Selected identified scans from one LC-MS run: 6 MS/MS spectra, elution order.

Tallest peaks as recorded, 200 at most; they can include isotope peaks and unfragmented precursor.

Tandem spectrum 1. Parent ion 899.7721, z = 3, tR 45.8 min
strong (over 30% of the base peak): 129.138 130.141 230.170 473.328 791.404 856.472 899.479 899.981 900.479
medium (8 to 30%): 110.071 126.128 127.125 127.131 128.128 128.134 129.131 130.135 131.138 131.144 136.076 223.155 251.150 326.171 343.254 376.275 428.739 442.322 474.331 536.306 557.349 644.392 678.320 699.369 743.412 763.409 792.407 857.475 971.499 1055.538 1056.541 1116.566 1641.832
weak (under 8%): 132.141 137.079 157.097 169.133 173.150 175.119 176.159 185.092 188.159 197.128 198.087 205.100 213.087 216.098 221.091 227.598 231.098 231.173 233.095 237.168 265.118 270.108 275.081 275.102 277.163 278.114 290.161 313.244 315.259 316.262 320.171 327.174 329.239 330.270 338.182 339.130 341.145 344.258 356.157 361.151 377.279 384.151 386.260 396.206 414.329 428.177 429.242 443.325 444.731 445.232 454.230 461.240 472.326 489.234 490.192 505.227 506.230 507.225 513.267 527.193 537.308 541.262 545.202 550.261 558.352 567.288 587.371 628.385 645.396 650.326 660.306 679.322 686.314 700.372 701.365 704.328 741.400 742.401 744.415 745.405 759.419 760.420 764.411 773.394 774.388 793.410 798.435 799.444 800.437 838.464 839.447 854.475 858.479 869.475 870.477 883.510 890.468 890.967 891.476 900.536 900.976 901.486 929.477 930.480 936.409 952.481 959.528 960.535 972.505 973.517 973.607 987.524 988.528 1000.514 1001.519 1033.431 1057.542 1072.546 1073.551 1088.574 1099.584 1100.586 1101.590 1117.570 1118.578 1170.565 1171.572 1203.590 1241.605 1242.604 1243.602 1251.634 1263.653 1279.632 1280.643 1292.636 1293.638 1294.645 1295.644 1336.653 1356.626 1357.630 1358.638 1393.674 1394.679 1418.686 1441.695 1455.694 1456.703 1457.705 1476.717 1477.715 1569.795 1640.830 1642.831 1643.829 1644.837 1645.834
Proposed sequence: HISPDQLPVEYGGTMTDPDGNPK[+229.1629] - 99%
Error: -0.4 ppm
Cleavages seen: 20 of 22
From protein: SEC14-like protein 2 (Sec14l2, Q99J08)
Interpreted peaks:
110.07 → imm(H)
126.13 → reporter ion
127.13 → reporter ion
127.13 → reporter ion
128.13 → reporter ion
128.13 → reporter ion
129.13 → reporter ion
129.14 → reporter ion
130.14 → reporter ion
130.14 → reporter ion
131.14 → reporter ion
131.14 → reporter ion
132.14 → reporter ion+i
136.08 → imm(Y)
137.08 → imm(Y)+i
157.10 → internal SP-CO
169.13 → internal PV-CO
185.09 → internal SP
197.13 → internal PV
198.09 → internal GGT-H2O
205.10 → internal TM-CO
213.09 → internal PD
216.10 → internal GGT
221.09 → internal YG
223.16 → a2
230.17 → intact tag
231.17 → intact tag+i
233.10 → internal TM
237.17 → y2(2+)
251.15 → b2
270.11 → internal PDG
278.11 → internal YGG
320.17 → b3-H2O
326.17 → internal PVE
327.17 → internal PVE+i
338.18 → b3
341.15 → internal PDQ
376.28 → y1
377.28 → y1+i
384.15 → internal PDGN
396.21 → b7(2+)
428.18 → internal SPDQ
428.74 → y6(2+)
429.24 → y6(2+)+i
444.73 → b8(2+)
445.23 → b8(2+)+i
454.23 → internal PDQL
473.33 → y2
474.33 → y2+i
489.23 → internal PVEY
550.26 → b5
587.37 → y3
644.39 → y4
645.40 → y4+i
650.33 → a6
660.31 → b6-H2O
678.32 → b6
679.32 → b6+i
759.42 → y5
760.42 → y5+i
763.41 → a7
764.41 → a7+i
773.39 → b7-H2O
791.40 → b7
792.41 → b7+i
793.41 → b7+2i
838.46 → y6-H2O
839.45 → y6-NH3
856.47 → y6
857.48 → y6+i
858.48 → y6+2i
959.53 → a9
960.54 → a9+i
971.50 → y7
972.51 → y7+i
973.52 → y7+2i
987.52 → b9
988.53 → b9+i
1072.55 → y8
1073.55 → y8+i
1088.57 → a10
1116.57 → b10
1117.57 → b10+i
1118.58 → b10+2i
1203.59 → y9
1251.63 → a11
1279.63 → b11
1280.64 → b11+i
1336.65 → b12
1393.67 → b13
1394.68 → b13+i
1418.69 → y12
1476.72 → b14-H2O
1477.72 → b14-H2O+i

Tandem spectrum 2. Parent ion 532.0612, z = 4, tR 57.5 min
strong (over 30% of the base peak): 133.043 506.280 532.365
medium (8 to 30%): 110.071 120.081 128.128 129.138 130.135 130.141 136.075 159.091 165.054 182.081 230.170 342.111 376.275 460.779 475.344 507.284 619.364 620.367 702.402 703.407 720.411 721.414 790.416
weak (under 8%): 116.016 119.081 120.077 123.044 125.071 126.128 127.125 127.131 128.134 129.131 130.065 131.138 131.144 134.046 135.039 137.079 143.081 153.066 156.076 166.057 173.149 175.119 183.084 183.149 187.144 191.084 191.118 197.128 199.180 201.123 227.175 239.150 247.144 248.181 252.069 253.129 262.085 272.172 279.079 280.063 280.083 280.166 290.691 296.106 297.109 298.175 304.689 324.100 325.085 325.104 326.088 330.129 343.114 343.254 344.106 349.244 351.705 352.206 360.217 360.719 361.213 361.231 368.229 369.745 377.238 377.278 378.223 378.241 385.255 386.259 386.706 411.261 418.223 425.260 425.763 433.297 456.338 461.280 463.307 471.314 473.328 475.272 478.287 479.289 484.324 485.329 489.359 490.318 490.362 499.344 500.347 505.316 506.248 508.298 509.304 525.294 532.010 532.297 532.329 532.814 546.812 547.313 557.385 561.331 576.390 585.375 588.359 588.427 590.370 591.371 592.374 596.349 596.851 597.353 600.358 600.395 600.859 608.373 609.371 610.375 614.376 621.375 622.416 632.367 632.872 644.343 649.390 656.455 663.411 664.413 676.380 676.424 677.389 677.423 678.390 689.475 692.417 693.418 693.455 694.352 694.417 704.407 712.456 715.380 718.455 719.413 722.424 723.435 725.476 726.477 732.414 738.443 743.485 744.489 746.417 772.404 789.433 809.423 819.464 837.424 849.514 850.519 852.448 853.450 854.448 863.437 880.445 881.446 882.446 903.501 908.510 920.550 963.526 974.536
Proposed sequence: [+229.1629]-LQHIQAPLSWTLVRPH - 85%
Error: -0.1 ppm
Cleavages seen: 11 of 15
From protein: Methyltransferase like 7A1 (Tmt1a, Q8C6B0)
Specificity: one end was not made by the enzyme
Interpreted peaks:
110.07 → imm(H)
126.13 → reporter ion
127.13 → reporter ion
127.13 → reporter ion
128.13 → reporter ion
128.13 → reporter ion
129.13 → reporter ion
129.14 → reporter ion
130.14 → reporter ion
130.14 → reporter ion
131.14 → reporter ion
131.14 → reporter ion
156.08 → y1
159.09 → imm(W)
230.17 → intact tag
253.13 → y2
304.69 → b3(2+)
343.25 → b1
361.23 → b4(2+)
425.26 → b5(2+)
425.76 → b5(2+)+i
460.78 → b6(2+)
461.28 → b6(2+)+i
471.31 → b2
508.30 → y4
509.30 → y4+i
600.36 → b9-H2O(2+)
600.86 → b9-H2O(2+)+i
608.37 → b3
609.37 → b3+i
610.38 → b3+2i
702.40 → b10(2+)
849.51 → b5
850.52 → b5+i
908.51 → y7
920.55 → b6

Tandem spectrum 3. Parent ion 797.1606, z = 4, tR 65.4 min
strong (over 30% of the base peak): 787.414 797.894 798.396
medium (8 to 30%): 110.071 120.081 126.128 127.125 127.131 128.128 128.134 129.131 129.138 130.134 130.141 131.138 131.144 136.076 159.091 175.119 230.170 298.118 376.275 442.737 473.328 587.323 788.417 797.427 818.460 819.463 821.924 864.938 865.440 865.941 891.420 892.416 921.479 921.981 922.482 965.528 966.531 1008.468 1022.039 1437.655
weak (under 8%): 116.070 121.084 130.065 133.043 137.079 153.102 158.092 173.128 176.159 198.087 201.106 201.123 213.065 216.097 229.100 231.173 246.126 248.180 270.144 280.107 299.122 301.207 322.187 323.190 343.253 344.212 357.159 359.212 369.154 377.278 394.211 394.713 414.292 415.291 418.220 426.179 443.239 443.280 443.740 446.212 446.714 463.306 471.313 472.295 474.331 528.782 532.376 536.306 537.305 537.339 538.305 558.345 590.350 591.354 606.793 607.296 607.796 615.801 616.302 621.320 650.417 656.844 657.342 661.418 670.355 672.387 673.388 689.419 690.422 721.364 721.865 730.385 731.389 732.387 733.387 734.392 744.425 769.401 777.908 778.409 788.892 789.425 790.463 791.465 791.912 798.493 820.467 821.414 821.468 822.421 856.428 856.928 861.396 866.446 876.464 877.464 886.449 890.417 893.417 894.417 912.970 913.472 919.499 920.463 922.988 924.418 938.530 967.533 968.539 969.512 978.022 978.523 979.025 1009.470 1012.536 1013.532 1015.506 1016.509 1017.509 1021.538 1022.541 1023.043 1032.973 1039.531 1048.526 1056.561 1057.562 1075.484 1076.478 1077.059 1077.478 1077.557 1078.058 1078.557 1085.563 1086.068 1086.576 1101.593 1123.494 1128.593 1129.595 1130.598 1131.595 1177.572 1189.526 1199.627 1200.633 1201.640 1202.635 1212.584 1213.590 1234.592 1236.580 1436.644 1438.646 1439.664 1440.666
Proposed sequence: [+229.1629]-ALGSNDPMQSILSSLEQQHEEEK[+229.1629]R isolated at M+1 - 90%; [+229.1629]-ALGSNDPMQ[+0.9840]SILSSLEQQHEEEK[+229.1629]R - 5%
Cleavages seen: 21 of 23
From protein: Kinesin family member 13B (Kif13b, A0A286YCV9)
Interpreted peaks under the best match:
110.07 → imm(H)
126.13 → reporter ion
127.13 → reporter ion
127.13 → reporter ion
128.13 → reporter ion
128.13 → reporter ion
129.13 → reporter ion
129.14 → reporter ion
130.13 → reporter ion
130.14 → reporter ion
131.14 → reporter ion
131.14 → reporter ion
158.09 → y1-NH3
175.12 → y1
230.17 → intact tag
231.17 → intact tag+i
301.21 → b1
357.16 → internal PMQ
414.29 → b2
471.31 → b3
528.78 → y6(2+)
532.38 → y2
558.35 → b4
656.84 → y8(2+)
657.34 → y8(2+)+i
661.42 → y3
670.36 → internal PMQSIL
672.39 → b5
673.39 → b5+i
721.36 → y9(2+)
721.87 → y23(4+)
769.40 → b6-H2O
777.91 → y10(2+)
778.41 → y10(2+)+i
787.41 → b6
788.42 → b6+i
789.43 → b6+2i
790.46 → y4
791.47 → y4+i
821.41 → y11(2+)
856.43 → y12-NH3(2+)
856.93 → y12-NH3(2+)+i
864.94 → y12(2+)
865.44 → y12(2+)+i
865.94 → y12(2+)+2i
866.45 → y12(2+)+3i
912.97 → y13-NH3(2+)
913.47 → y13-NH3(2+)+i
919.50 → y5
921.48 → y13(2+)
921.98 → y13(2+)+i
922.48 → y13(2+)+2i
922.99 → y13(2+)+3i
969.51 → y14-NH3(2+)
978.02 → y14(2+)
978.52 → y14(2+)+i
979.03 → y14(2+)+2i
1012.54 → y15-H2O(2+)
1015.51 → b8
1016.51 → b8+i
1017.51 → b8+2i
1021.54 → y15(2+)
1022.04 → y15(2+)+i
1022.54 → y15(2+)+2i
1023.04 → y15(2+)+3i
1039.53 → y6-NH3
1056.56 → y6
1057.56 → y6+i
1077.06 → y16-NH3(2+)
1077.56 → y16-NH3(2+)+i
1078.06 → y16-NH3(2+)+2i
1078.56 → y16-NH3(2+)+3i
1085.56 → y16(2+)
1086.07 → y16(2+)+i
1086.58 → y16(2+)+2i
1212.58 → b10-H2O
1213.59 → b10-H2O+i

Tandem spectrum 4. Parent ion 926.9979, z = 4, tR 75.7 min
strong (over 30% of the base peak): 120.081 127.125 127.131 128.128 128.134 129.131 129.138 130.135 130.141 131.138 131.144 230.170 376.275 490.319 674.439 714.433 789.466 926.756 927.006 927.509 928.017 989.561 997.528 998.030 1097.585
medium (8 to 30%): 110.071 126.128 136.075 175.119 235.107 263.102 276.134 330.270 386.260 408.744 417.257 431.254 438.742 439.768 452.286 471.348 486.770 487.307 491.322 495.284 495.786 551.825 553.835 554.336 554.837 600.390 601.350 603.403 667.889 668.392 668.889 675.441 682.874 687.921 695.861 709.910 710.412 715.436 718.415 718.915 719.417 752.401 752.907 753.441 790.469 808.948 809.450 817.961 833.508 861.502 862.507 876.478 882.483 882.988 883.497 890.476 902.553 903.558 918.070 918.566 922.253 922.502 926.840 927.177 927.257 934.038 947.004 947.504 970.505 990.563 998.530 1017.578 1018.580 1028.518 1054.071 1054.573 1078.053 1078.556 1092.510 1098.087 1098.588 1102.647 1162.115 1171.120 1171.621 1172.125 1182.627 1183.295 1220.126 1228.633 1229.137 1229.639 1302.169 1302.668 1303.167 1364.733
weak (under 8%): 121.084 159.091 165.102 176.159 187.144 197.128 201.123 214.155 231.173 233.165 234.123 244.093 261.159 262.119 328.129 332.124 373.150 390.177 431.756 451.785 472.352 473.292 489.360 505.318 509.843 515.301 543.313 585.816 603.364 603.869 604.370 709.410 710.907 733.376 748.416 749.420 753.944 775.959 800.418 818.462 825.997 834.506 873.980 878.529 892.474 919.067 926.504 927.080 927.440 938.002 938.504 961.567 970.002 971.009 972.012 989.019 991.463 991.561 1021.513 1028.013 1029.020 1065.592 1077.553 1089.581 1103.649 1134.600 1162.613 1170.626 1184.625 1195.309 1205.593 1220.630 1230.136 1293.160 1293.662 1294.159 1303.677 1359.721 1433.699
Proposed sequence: IK[+229.1629]ENFQIFDFSLTEEEMK[+229.1629]DIDALNK[+229.1629] - 99%
Error: -0.1 ppm
Cleavages seen: 23 of 24
From protein: Aldo-keto reductase family 1 member D1 (Akr1d1, Q8VCX1)
Interpreted peaks:
120.08 → imm(F)
121.08 → imm(F)+i
126.13 → reporter ion
127.13 → reporter ion
127.13 → reporter ion
128.13 → reporter ion
128.13 → reporter ion
129.13 → reporter ion
129.14 → reporter ion
130.14 → reporter ion
130.14 → reporter ion
131.14 → reporter ion
131.14 → reporter ion
201.12 → internal SL
230.17 → intact tag
231.17 → intact tag+i
233.17 → internal IF-CO
234.12 → internal NF-CO
235.11 → internal FS
244.09 → internal EN
261.16 → internal IF
262.12 → internal NF
263.10 → internal FD
276.13 → internal FQ
376.28 → y1
390.18 → internal NFQ
431.25 → b5(2+)
431.76 → b5(2+)+i
471.35 → b2
472.35 → b2+i
473.29 → y2-NH3
486.77 → b6-NH3(2+)
487.31 → internal K[+229.1629]E
490.32 → y2
491.32 → y2+i
495.28 → b6(2+)
495.79 → b6(2+)+i
543.31 → b7-NH3(2+)
551.83 → b7(2+)
600.39 → b3
601.35 → internal K[+229.1629]EN
603.40 → y3
674.44 → y4
675.44 → y4+i
682.87 → b9(2+)
687.92 → y8(2+)
714.43 → b4
715.44 → b4+i
733.38 → internal EMK[+229.1629]D
748.42 → internal K[+229.1629]ENF
749.42 → internal K[+229.1629]ENF+i
753.44 → y9(2+)
753.94 → y9(2+)+i
789.47 → y5
790.47 → y5+i
817.96 → y10(2+)
818.46 → y10(2+)+i
833.51 → a5
834.51 → a5+i
861.50 → b5
862.51 → b5+i
882.48 → y11(2+)
882.99 → y11(2+)+i
883.50 → y11(2+)+2i
902.55 → y6
903.56 → y6+i
922.50 → precursor-H2O(4+)
938.00 → y12-H2O(2+)
938.50 → y12-H2O(2+)+i
947.00 → y12(2+)
947.50 → y12(2+)+i
961.57 → a6
989.02 → y13-NH3(2+)
989.56 → b6
990.56 → b6+i
991.56 → b6+2i
997.53 → y13(2+)
998.03 → y13(2+)+i
998.53 → y13(2+)+2i
1017.58 → y7
1018.58 → y7+i
1054.07 → y14(2+)
1054.57 → y14(2+)+i
1097.59 → y15(2+)
1098.09 → y15(2+)+i
1098.59 → y15(2+)+2i
1102.65 → b7
1103.65 → b7+i
1162.12 → y16-H2O(2+)
1162.61 → y16-H2O(2+)+i
1171.12 → y16(2+)
1171.62 → y16(2+)+i
1172.13 → y16(2+)+2i
1220.13 → y17-NH3(2+)
1220.63 → y17-NH3(2+)+i
1228.63 → y17(2+)
1229.14 → y17(2+)+i
1229.64 → y17(2+)+2i
1230.14 → y17(2+)+3i
1293.16 → y18-H2O(2+)
1293.66 → y18-H2O(2+)+i
1294.16 → y18-H2O(2+)+2i
1302.17 → y18(2+)
1302.67 → y18(2+)+i
1303.17 → y18(2+)+2i
1303.68 → y18(2+)+3i
1364.73 → b9

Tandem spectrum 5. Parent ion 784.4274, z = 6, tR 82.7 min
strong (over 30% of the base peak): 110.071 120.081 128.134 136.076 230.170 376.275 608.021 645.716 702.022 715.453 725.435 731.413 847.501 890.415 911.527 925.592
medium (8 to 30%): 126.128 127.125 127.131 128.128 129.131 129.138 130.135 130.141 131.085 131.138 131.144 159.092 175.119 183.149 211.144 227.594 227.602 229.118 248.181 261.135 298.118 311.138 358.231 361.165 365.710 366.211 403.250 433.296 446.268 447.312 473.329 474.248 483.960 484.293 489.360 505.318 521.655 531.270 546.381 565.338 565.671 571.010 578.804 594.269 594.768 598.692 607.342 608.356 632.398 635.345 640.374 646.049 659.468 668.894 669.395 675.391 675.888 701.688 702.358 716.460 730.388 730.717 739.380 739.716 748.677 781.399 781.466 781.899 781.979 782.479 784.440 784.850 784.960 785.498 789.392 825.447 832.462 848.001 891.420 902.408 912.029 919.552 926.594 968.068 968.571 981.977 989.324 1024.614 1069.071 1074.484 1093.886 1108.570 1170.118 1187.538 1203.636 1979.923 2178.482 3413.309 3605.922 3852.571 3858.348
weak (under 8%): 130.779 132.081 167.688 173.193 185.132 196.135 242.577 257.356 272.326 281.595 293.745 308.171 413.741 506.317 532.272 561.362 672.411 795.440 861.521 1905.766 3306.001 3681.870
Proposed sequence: [+229.1629]-AFIAHGGTN[+0.9840]GIYEAIYHGIPIVGIPLFGDQPDNINHIVAK[+229.1629] - 85%
Error: +1.0 ppm
Cleavages seen: 14 of 39
From protein: UDP-glucuronosyltransferase (Ugt2b1, Q8R084)
Interpreted peaks:
110.07 → imm(H)
120.08 → imm(F)
126.13 → reporter ion
127.13 → reporter ion
127.13 → reporter ion
128.13 → reporter ion
128.13 → reporter ion
129.13 → reporter ion
129.14 → reporter ion
130.14 → reporter ion
130.14 → reporter ion
131.14 → reporter ion
131.14 → reporter ion
136.08 → imm(Y)
230.17 → intact tag
308.17 → internal HGI
376.28 → y1
413.74 → b6(2+)
447.31 → y2
546.38 → y3
561.36 → b3
578.80 → b10(2+)
632.40 → b4
635.35 → b11(2+)
659.47 → y4
675.39 → y10(2+)
675.89 → y10(2+)+i
701.69 → b18(3+)
702.02 → b18(3+)+i
702.36 → b18(3+)+2i
739.38 → b19(3+)
739.72 → b19(3+)+i
781.40 → b13(2+)
781.90 → b13(2+)+i
825.45 → y13(2+)
1108.57 → b19(2+)

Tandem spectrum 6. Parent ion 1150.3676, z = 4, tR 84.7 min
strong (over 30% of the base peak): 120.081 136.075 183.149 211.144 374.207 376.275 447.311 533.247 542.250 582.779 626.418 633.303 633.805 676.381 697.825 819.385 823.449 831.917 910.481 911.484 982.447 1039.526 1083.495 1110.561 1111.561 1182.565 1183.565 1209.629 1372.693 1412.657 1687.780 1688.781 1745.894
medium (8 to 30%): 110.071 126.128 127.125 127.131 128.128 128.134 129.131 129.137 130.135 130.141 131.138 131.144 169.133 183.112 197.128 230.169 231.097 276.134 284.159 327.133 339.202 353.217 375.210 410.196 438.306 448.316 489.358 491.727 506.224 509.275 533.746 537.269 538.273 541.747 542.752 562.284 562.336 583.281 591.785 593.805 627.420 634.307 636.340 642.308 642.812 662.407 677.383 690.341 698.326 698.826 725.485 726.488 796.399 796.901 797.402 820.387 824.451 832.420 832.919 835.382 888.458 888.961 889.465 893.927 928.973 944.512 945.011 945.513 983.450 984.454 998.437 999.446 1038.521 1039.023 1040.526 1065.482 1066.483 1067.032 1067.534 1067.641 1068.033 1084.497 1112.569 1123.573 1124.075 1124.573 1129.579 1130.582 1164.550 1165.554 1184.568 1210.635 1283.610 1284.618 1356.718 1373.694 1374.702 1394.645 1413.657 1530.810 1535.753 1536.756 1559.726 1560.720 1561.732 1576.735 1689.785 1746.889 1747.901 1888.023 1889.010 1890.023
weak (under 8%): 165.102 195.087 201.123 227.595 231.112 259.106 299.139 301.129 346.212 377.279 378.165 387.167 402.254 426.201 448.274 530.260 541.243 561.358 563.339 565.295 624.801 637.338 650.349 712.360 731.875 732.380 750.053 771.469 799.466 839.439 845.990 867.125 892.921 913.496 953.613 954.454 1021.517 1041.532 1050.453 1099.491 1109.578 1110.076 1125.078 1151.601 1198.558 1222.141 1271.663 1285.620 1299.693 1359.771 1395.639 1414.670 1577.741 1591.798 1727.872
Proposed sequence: [+229.1629]-AFITHGGTN[+0.9840]GIYEAIYHGIPVVGIPLFGDQYDNIVHLK[+229.1629] - 85%
Error: -0.0 ppm
Cleavages seen: 22 of 37
From protein: UDP-glucuronosyltransferase (Ugt2b34, Q8K154)
Interpreted peaks:
110.07 → imm(H)
120.08 → imm(F)
126.13 → reporter ion
127.13 → reporter ion
127.13 → reporter ion
128.13 → reporter ion
128.13 → reporter ion
129.13 → reporter ion
129.14 → reporter ion
130.14 → reporter ion
130.14 → reporter ion
131.14 → reporter ion
131.14 → reporter ion
136.08 → imm(Y)
230.17 → intact tag
376.28 → y1
377.28 → y1+i
448.27 → b2
489.36 → y2
561.36 → b3
565.30 → b9(2+)
593.81 → b10(2+)
626.42 → y3
627.42 → y3+i
650.35 → b11(2+)
662.41 → b4
725.49 → y4
726.49 → y4+i
731.88 → b12(2+)
732.38 → b12(2+)+i
771.47 → a5
796.40 → b13(2+)
796.90 → b13(2+)+i
797.40 → b13(2+)+2i
799.47 → b5
831.92 → b14(2+)
832.42 → b14(2+)+i
832.92 → b14(2+)+2i
839.44 → y12(2+)
888.46 → b15(2+)
888.96 → b15(2+)+i
889.47 → b15(2+)+2i
944.51 → y14(2+)
945.01 → y14(2+)+i
945.51 → y14(2+)+2i
1038.52 → b17(2+)
1039.02 → b17(2+)+i
1067.03 → b18(2+)
1067.53 → b18(2+)+i
1067.64 → y7
1068.03 → b18(2+)+2i
1123.57 → b19(2+)
1124.08 → b19(2+)+i
1124.57 → b19(2+)+2i
1125.08 → b19(2+)+3i
1129.58 → b9
1130.58 → b9+i
1299.69 → b11
1530.81 → y11
1591.80 → b13
1888.02 → y14
1889.01 → y14+i
1890.02 → y14+2i

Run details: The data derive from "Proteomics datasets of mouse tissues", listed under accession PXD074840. Species of origin: Mus musculus. Digestion protease: trypsin. MS2 spectra: HCD, acquired on Orbitrap Exploris 240.